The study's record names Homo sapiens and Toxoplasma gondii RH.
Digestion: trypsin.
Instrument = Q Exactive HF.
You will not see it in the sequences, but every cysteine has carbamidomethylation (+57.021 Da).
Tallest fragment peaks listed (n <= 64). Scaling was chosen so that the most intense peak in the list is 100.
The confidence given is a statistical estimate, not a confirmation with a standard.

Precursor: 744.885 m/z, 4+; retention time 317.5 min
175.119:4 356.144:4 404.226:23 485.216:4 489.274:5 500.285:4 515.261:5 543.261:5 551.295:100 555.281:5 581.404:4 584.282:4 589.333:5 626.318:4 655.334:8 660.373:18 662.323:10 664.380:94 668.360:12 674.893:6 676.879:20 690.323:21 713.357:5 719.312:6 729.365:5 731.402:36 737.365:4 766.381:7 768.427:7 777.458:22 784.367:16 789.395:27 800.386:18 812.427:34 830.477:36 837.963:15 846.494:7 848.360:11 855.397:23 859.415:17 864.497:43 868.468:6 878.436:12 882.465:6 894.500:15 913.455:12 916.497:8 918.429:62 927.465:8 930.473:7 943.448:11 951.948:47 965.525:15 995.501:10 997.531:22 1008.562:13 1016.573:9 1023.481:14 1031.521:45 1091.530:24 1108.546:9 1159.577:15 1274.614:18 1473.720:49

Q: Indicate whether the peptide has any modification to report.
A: None.

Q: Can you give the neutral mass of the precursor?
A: 2975.511 Da = 4 × (m/z − 1.00728).

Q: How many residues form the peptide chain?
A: It has 26 residues.

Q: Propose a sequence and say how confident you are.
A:
* YELHFVELQDAQKDEGPLSIIFSAAR [very strong]

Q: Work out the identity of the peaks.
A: 175.119 y1; 404.226 y4; 489.274 internal FVEL; 515.261 a4; 543.261 b4; 551.295 y5; 664.380 y6; 690.323 b5; 737.365 b12(2+); 777.458 y7; 789.395 b6; 846.494 y8-H2O; 864.497 y8; 918.429 b7; 943.448 b16-NH3(2+); 951.948 b16(2+); 1031.521 b8; 1091.530 b19-H2O(2+); 1159.577 b9; 1274.614 b10; 1473.720 b12

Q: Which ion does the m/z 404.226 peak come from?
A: The peak at m/z 404.226 is assigned to y4, which represents the last 4 residues (SAAR), charge 1+.

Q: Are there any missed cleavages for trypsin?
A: 1 missed: after K13.

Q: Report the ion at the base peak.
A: The ion observed at m/z 551.295 is y5. It represents the last 5 residues (FSAAR), charge 1+.

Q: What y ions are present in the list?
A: y1, y4, y5, y6, y7 and y8.